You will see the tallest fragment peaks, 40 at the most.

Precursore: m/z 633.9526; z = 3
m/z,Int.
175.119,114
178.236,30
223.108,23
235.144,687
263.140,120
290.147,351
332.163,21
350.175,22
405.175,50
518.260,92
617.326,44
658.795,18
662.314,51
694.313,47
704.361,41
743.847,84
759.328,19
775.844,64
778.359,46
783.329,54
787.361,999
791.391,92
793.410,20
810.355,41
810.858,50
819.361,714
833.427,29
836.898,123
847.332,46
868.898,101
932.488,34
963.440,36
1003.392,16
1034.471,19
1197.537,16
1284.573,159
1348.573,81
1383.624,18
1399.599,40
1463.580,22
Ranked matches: none found
Measured neutral mass: 1898.836 Da

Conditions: The sample under study is from Pyropia haitanensis. The sample: material: thalli; treatment: desiccation to 5% relative water content. Proteins were digested with trypsin. Peptides were fragmented with HCD and the spectra were recorded on Orbitrap Fusion Lumos.